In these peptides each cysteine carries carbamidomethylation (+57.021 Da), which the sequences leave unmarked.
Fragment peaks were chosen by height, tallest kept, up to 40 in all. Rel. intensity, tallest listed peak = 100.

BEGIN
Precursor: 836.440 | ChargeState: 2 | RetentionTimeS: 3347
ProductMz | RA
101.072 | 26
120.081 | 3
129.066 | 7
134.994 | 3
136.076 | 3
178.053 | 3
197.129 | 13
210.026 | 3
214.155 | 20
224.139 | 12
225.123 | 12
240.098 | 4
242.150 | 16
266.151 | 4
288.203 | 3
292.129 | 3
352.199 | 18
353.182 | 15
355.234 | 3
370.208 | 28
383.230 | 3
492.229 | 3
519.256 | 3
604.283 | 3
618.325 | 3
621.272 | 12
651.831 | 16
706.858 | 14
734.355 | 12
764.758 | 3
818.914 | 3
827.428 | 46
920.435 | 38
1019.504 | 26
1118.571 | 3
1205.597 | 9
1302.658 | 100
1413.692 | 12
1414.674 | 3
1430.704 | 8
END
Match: QLQPSVVWIEDTEK
Chance of being right: 99%
Also possible: n/a
Monoisotopic mass: 1670.8516 Da
Matched intensity: 87%
Species: Homo sapiens
Measured neutral mass: 1670.865 Da
Explained peaks: 101.072 a1, 214.155 a2, 224.139 b2-H2O, 225.123 b2-NH3, 242.150 b2, 352.199 b3-H2O, 353.182 b3-NH3, 370.208 b3, 383.230 int. PSVV, 492.229 y4, 621.272 y5, 651.831 y11^2+, 706.858 y12-H2O^2+, 734.355 y6, 827.428 p-H2O^2+, 920.435 y7, 1019.504 y8, 1118.571 y9, 1205.597 y10, 1302.658 y11, 1413.692 y12-NH3, 1430.704 y12

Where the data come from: Sampled organism(s): Homo sapiens. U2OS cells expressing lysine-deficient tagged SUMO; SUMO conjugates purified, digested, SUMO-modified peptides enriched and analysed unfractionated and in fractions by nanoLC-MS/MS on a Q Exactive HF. Recorded for this sample: strain: U2OS; material: cells; method: Q Exactive HF; fraction: F2. Digested with trypsin. Fragmentation = HCD.